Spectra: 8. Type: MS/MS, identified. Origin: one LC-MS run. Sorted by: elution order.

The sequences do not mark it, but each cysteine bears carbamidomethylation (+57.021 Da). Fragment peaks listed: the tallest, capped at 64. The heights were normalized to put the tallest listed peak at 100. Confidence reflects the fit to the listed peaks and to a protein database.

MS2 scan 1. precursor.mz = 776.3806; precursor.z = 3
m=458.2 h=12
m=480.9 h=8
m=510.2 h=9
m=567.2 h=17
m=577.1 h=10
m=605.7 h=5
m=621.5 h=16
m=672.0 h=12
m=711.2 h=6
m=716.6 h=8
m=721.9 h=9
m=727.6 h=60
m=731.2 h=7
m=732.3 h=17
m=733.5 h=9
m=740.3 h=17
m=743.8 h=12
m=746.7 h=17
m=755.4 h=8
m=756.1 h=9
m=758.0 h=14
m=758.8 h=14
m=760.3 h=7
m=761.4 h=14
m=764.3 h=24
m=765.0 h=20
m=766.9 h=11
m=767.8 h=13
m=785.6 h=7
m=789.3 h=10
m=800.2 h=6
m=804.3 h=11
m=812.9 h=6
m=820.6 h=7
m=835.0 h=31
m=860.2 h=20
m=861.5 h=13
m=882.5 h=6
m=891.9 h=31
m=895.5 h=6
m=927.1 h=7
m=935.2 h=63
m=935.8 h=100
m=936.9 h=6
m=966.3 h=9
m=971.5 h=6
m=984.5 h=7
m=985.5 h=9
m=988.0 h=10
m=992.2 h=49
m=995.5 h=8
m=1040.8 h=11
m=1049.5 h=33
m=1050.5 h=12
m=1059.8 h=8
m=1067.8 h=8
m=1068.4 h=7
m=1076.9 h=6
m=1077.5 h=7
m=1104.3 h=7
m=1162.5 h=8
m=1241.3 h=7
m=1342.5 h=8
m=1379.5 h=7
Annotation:
789.3 y7
860.2 y8 +A
1104.3 y10 +DE
1241.3 y11 +H
621.5 y11(2+)
1342.5 y12 +T
672.0 y12(2+)
785.6 y14(2+) +QV
835.0 y15(2+) +V
891.9 y16(2+) +N
935.8 y17(2+) +S
992.2 y18(2+) +L
1049.5 y19(2+) +D
458.2 b5
985.5 b10
1076.9 b21(2+)
971.5 y9-H2O
740.3 b8-H2O
804.3 b16-H2O(2+)
Candidates:
1. AGTDLSNVQVTHDEASNQVSVR [99%]
Mods: none
Protein match: Uncharacterized protein DUF4230 (C8U37_11810, A0A2T5IEH3)
Residues whose order the peaks leave open: A1-T3, Q9-V10, D13-E14, S16-V21

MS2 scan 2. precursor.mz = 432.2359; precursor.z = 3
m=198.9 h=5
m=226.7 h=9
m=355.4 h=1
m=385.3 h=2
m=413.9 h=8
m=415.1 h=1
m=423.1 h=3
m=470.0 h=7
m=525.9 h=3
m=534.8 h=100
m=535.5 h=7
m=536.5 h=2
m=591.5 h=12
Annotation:
413.9 y7(2+)
470.0 y8(2+) +I
534.8 y9(2+) +E
591.5 y10(2+) +I
525.9 y9-H2O(2+)
Candidates:
1. LIEIGSYRGMR [99%]
Mods: none
Protein match: Small ribosomal subunit protein uS13 (rpsM, A0A2T5IP93)
Residues whose order the peaks leave open: G5-R11

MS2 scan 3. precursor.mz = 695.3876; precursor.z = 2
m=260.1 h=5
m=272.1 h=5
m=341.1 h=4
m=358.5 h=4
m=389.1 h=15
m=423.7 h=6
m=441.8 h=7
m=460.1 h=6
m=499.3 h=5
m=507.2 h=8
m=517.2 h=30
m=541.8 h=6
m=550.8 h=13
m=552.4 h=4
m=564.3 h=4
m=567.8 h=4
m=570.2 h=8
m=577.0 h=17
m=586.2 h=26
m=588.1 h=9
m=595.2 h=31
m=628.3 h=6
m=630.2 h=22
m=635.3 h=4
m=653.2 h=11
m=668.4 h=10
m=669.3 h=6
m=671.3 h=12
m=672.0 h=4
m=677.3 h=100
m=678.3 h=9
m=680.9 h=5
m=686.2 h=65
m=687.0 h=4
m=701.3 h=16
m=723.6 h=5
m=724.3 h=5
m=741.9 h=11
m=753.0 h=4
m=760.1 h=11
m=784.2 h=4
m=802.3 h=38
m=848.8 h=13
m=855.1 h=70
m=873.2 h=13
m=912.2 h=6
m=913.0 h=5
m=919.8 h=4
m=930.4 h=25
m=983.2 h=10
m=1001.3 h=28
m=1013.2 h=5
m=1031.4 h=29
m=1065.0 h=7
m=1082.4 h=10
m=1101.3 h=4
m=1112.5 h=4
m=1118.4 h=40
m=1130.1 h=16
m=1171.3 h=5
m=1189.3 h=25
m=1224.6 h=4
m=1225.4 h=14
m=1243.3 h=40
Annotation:
260.1 y2 +LK
389.1 y3 +E
517.2 y4 +Q
630.2 y5 +L
701.3 y6 +A
802.3 y7 +T
930.4 y8 +Q
1031.4 y9 +T
1118.4 y10 +S
1189.3 y11 +A
595.2 y11(2+)
272.1 b3 +SLA
460.1 b5 +ST
588.1 b6 +Q
760.1 b8 +TA
873.2 b9 +L
1001.3 b10 +Q
1243.3 b12 +EL
784.2 y7-H2O
912.2 y8-H2O
507.2 y9-H2O(2+)
1101.3 y10-NH3
550.8 y10-H2O(2+)
1171.3 y11-H2O
586.2 y11-H2O(2+)
341.1 b4-H2O
570.2 b6-H2O
671.3 b7-H2O
672.0 b7-NH3
983.2 b10-H2O
1112.5 b11-H2O
1225.4 b12-H2O
686.2 p-H2O(2+)
Candidates:
1. SLASTQTALQELK [99%]
Mods: none
Protein match: Chromosome partition protein Smc (smc, A0A2T5IAD7)
Residues whose order the peaks leave open: S1-L2

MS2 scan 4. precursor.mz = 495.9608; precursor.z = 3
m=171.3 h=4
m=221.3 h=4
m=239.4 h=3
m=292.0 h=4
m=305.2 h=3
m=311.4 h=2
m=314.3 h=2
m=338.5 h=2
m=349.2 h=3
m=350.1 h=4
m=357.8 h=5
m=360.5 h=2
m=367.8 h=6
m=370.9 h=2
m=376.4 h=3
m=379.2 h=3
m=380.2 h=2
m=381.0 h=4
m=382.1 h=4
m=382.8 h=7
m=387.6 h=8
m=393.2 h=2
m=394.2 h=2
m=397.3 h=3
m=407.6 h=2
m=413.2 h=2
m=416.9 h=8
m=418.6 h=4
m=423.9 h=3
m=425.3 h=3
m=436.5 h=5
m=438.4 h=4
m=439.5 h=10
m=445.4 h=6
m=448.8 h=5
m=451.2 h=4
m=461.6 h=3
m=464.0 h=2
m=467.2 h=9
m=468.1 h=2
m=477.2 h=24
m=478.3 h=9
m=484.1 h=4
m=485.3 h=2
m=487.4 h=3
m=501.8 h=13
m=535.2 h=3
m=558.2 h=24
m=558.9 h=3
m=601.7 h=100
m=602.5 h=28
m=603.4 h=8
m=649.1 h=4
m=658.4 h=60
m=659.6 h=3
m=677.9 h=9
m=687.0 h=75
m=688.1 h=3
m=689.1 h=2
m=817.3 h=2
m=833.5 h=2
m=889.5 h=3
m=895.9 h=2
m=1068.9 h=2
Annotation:
416.9 y7(2+)
889.5 y8 +G
445.4 y8(2+)
501.8 y9(2+) +L
558.2 y10(2+) +L
601.7 y11(2+) +S
658.4 y12(2+) +I
439.5 y12(3+)
687.0 y13(2+) +G
171.3 b2 +LG
677.9 y13-H2O(2+)
Candidates:
1. LGISLLGTGKELER [99%]
Mods: none
Protein match: Small ribosomal subunit protein uS4 (rpsD, A0A2T5IR70)
Residues whose order the peaks leave open: T8-R14

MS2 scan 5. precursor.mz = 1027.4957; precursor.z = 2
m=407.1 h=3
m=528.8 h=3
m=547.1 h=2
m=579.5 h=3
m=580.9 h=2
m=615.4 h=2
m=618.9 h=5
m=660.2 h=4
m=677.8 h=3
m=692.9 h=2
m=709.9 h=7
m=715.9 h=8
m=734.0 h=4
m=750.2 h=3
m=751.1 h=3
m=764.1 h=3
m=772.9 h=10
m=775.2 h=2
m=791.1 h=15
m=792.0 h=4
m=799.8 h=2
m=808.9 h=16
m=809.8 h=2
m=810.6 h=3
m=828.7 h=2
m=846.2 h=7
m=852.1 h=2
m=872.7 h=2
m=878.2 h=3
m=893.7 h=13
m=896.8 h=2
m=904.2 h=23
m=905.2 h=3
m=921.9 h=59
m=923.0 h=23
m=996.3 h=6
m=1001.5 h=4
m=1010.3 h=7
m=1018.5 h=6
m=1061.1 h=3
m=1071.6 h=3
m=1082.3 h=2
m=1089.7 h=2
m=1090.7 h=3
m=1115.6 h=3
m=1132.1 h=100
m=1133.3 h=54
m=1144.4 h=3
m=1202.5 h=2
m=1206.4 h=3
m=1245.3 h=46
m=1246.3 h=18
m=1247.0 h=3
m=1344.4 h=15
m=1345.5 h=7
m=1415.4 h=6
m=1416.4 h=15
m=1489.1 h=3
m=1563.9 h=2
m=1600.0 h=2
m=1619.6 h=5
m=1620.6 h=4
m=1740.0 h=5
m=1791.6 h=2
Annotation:
1132.1 y11
1245.3 y12 +I
1344.4 y13 +V
1415.4 y14 +A
1619.6 y16 +GF
1791.6 y18 +GD
709.9 b7
808.9 b8 +V
547.1 y5-H2O
660.2 y6-H2O
775.2 y7-NH3
772.9 y15-H2O(2+)
791.1 b8-H2O
904.2 b9-H2O
809.8 b8 isotope
905.2 b9-H2O isotope
1133.3 y11 isotope
1246.3 y12 isotope
1345.5 y13 isotope
1620.6 y16 isotope
Candidates:
1. MMGDGFAVIPADGNIYSPAK [90%]
Mods: none
Protein match: PTS system glucose-specific IIA component (C8U37_105127, A0A2T5IN44)
Residues whose order the peaks leave open: G3-D4, G5-F6, P10-K20

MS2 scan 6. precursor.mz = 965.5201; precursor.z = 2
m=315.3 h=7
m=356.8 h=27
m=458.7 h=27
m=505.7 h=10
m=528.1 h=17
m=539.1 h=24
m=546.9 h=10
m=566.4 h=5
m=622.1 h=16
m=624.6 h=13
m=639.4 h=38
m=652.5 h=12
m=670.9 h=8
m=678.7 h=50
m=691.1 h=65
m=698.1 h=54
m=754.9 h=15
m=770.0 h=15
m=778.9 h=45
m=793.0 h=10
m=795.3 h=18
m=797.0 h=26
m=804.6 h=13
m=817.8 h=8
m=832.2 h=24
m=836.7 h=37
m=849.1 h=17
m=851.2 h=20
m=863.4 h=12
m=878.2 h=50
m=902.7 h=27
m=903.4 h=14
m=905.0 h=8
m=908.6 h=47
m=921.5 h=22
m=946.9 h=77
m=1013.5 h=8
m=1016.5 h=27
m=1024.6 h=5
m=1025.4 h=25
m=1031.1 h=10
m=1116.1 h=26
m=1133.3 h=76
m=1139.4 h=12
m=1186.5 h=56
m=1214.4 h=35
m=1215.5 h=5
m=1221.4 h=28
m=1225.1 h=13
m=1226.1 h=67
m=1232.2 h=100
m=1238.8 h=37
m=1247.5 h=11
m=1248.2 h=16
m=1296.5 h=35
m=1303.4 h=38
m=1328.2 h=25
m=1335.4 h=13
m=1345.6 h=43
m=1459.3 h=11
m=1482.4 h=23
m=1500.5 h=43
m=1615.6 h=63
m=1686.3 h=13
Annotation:
691.1 y6
905.0 y8 +TL
1133.3 y10 +VE
1232.2 y11 +V
1345.6 y12 +I
356.8 b4
698.1 b7 +DLI
797.0 b8 +V
1025.4 b10 +VE
1500.5 b14
1615.6 b15 +D
878.2 b9-H2O
1221.4 b12-H2O
1335.4 b13-H2O
1482.4 b14-H2O
Candidates:
1. VAEGDLIVVETLNFDAPK [99%]
Mods: none
Protein match: Large ribosomal subunit protein uL4 (rplD, A0A2T5IP90)
Residues whose order the peaks leave open: V1-G4, D5-L6, V9-E10, T11-L12, N13-F14, A16-K18

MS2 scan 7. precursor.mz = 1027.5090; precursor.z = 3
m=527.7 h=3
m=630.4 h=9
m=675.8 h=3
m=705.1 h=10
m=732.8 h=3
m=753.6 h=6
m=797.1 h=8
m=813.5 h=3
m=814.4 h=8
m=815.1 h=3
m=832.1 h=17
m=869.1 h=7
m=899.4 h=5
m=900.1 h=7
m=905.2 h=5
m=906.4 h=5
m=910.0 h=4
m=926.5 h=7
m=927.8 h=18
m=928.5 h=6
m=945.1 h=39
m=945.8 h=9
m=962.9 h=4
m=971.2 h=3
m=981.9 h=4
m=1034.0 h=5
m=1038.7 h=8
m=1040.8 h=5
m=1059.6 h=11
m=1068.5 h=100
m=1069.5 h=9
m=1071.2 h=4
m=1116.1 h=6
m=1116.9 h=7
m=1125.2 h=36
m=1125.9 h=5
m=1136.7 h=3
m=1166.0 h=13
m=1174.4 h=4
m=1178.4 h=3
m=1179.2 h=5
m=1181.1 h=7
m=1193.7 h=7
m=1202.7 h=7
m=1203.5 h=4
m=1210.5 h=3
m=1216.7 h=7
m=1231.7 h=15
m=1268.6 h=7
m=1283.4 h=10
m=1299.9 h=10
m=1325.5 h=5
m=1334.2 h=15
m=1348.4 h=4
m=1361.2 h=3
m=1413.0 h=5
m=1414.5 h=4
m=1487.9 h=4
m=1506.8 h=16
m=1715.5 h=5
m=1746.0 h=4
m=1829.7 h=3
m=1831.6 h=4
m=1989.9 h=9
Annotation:
705.1 y7
905.2 y9 +SL
1348.4 y13
753.6 y15(2+) +TG
899.4 y17(2+) +YQ
1068.5 y20(2+) +PLQ
1125.2 y21(2+) +L
1174.4 y22(2+) +V
1202.7 y23(2+) +G
1268.6 y24(2+) +M
1334.2 y25(2+) +M
832.1 b8
945.1 b9 +L
1283.4 b12 +PLQ
1059.6 y20-H2O(2+) or y20-NH3(2+)
1166.0 y22-NH3(2+) or y22-H2O(2+)
Candidates:
1. SNLVMMGVLPLQYQTGQDAESLGLDGSEK [90%]
Mods: none
Protein match: Aconitate hydratase (C8U37_101223, A0A2T5IRD3)
Residues whose order the peaks leave open: S1-V4, P10-Q12, Y13-Q14, T15-G16, Q17-E20, S21-L22, G23-K29

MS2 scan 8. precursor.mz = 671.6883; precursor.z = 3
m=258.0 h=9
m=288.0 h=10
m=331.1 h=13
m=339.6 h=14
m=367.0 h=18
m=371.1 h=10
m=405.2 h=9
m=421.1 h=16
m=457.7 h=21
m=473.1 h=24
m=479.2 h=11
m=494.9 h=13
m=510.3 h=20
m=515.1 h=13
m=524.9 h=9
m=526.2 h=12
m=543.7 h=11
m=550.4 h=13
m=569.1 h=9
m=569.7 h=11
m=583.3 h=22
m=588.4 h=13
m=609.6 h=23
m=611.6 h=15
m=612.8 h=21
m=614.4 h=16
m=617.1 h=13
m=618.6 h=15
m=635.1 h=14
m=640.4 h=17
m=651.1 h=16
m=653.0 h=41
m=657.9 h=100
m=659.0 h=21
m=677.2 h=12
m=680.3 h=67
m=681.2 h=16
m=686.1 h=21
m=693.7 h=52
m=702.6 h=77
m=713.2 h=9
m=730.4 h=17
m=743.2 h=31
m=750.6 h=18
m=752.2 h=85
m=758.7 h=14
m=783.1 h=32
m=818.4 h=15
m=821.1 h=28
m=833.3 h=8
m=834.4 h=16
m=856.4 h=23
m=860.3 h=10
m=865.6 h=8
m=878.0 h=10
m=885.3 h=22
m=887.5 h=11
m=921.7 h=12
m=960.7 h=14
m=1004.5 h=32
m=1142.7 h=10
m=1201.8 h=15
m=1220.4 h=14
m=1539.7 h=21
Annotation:
510.3 y4
680.3 y6 +AV
783.1 y14(2+)
856.4 y15(2+) +F
702.6 b13(2+)
752.2 b14(2+) +V
834.4 b15(2+) +Y
681.2 y6 isotope
Candidates:
1. STIFPQFIGQTIAVYDGR [90%]
Mods: none
Protein match: Small ribosomal subunit protein uS19 (rpsS, A0A2T5IP91)
Residues whose order the peaks leave open: S1-I3, P5-I12, D16-R18

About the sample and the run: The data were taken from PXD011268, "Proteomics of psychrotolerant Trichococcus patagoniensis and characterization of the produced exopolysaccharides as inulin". The specimen is from Trichococcus patagoniensis. The sample: strain: DSM 18806T; material: cells; treatment: growth at 30 °C; extract: French press lysate, in-gel tryptic digest; fraction: gel slice d. Protein digestion was performed with trypsin. Spectra were acquired by CID fragmentation; the instrument was LTQ Orbitrap. Fragment tolerance: 0.5 m/z.